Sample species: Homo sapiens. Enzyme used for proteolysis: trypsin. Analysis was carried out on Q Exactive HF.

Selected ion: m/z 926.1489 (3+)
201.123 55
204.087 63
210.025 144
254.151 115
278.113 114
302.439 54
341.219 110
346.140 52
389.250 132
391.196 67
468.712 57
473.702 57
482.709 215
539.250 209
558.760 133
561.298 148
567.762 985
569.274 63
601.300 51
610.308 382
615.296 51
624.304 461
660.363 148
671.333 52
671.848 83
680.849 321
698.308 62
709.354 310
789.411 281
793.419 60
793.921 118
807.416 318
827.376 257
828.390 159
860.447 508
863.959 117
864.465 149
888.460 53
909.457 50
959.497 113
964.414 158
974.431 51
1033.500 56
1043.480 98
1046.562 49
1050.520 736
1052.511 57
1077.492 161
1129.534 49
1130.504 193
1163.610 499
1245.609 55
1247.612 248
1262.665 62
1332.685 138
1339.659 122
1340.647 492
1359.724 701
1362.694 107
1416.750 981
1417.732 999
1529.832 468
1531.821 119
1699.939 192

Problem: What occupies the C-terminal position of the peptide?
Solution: Arginine (R).

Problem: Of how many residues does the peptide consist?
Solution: It has 25 residues.

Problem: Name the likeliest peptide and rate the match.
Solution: ERGPEEEHLGILGPVIW(+3.99)AEVGDTIR, probability 0.90

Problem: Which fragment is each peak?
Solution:
254.151	int GPV
341.219	int GILG
389.250	y3
473.702	b8-H2O²⁺
482.709	b8²⁺
539.250	b9²⁺
558.760	b10-H2O²⁺
561.298	y5
567.762	b10²⁺
569.274	b5
615.296	b11-H2O²⁺
624.304	b11²⁺
660.363	y6
671.848	b12-H2O²⁺
680.849	b12²⁺
698.308	b6
709.354	b13²⁺
789.411	y7
807.416	b15²⁺
860.447	y8
863.959	b16²⁺
864.465	b16²⁺ isotope
964.414	b8
1033.500	y9-NH3
1050.520	y9
1077.492	b9
1163.610	y10
1247.612	b11
1262.665	y11
1359.724	y12
1416.750	y13
1529.832	y14
1699.939	y16

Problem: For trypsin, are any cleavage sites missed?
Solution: 1, C-terminal to R2.

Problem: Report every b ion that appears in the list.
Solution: b5, b6, b8, b9, b10, b11, b12, b13, b15 and b16.

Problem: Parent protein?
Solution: Ceruloplasmin (CP, P00450), residues 438 to 462.